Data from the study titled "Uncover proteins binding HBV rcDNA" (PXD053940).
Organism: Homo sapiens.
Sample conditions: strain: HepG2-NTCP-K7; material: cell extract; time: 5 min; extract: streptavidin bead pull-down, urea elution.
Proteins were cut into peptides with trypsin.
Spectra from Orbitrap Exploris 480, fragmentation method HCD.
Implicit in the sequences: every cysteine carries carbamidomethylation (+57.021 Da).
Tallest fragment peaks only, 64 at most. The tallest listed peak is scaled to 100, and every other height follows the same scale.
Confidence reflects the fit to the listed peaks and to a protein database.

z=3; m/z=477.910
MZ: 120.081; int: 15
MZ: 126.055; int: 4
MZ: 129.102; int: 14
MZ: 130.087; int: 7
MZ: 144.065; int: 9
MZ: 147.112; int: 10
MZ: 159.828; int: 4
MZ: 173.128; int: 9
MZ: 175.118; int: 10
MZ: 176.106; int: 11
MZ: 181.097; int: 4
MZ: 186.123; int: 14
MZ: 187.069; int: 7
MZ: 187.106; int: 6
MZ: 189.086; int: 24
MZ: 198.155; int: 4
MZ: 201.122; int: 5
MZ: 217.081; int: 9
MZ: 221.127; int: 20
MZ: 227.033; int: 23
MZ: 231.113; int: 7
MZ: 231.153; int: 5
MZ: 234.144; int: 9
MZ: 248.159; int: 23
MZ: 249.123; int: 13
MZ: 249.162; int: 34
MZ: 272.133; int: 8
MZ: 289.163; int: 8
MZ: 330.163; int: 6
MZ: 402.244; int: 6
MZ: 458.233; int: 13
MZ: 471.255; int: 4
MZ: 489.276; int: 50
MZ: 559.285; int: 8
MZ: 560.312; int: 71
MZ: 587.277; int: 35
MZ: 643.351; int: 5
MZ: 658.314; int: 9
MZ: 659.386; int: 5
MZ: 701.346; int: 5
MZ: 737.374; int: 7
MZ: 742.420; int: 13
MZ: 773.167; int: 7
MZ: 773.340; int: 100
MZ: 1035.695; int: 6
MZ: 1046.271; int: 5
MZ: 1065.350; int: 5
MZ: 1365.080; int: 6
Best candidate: RETAEADVASLNR
Certainty: very strong
Runners-up: none
Mods: none | Molecular formula: C57H98N20O23 | Calculated mass: 1430.7114 Da | Share of listed intensity explained: 50% | Cleavages seen: 9 of 12 | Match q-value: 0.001 | Neutral mass: 1430.708 Da | Termini: one end was not made by the enzyme | Stretches of unproven order: R1-A4
Labelled peaks:
MZ: 120.081; int: 15; annotation: ?
MZ: 126.055; int: 4; annotation: ?
MZ: 129.102; int: 14; annotation: ?
MZ: 130.087; int: 7; annotation: ?
MZ: 144.065; int: 9; annotation: ?
MZ: 147.112; int: 10; annotation: ?
MZ: 159.828; int: 4; annotation: ?
MZ: 173.128; int: 9; annotation: internal-SL-CO
MZ: 175.118; int: 10; annotation: y1
MZ: 176.106; int: 11; annotation: ?
MZ: 181.097; int: 4; annotation: ?
MZ: 186.123; int: 14; annotation: ?
MZ: 187.069; int: 7; annotation: internal-AD
MZ: 187.106; int: 6; annotation: ?
MZ: 189.086; int: 24; annotation: ?
MZ: 198.155; int: 4; annotation: ?
MZ: 201.122; int: 5; annotation: internal-SL
MZ: 217.081; int: 9; annotation: ?
MZ: 221.127; int: 20; annotation: ?
MZ: 227.033; int: 23; annotation: ?
MZ: 231.113; int: 7; annotation: ?
MZ: 231.153; int: 5; annotation: ?
MZ: 234.144; int: 9; annotation: ?
MZ: 248.159; int: 23; annotation: ?
MZ: 249.123; int: 13; annotation: ?
MZ: 249.162; int: 34; annotation: ?
MZ: 272.133; int: 8; annotation: y2-NH3
MZ: 289.163; int: 8; annotation: y2
MZ: 330.163; int: 6; annotation: ?
MZ: 402.244; int: 6; annotation: y3
MZ: 458.233; int: 13; annotation: b4
MZ: 471.255; int: 4; annotation: ?
MZ: 489.276; int: 50; annotation: y4
MZ: 559.285; int: 8; annotation: a5
MZ: 560.312; int: 71; annotation: y5
MZ: 587.277; int: 35; annotation: b5
MZ: 643.351; int: 5; annotation: ?
MZ: 658.314; int: 9; annotation: b6
MZ: 659.386; int: 5; annotation: y6
MZ: 701.346; int: 5; annotation: ?
MZ: 737.374; int: 7; annotation: ?
MZ: 742.420; int: 13; annotation: ?
MZ: 773.167; int: 7; annotation: ?
MZ: 773.340; int: 100; annotation: b7
MZ: 1035.695; int: 6; annotation: ?
MZ: 1046.271; int: 5; annotation: ?
MZ: 1065.350; int: 5; annotation: ?
MZ: 1365.080; int: 6; annotation: ?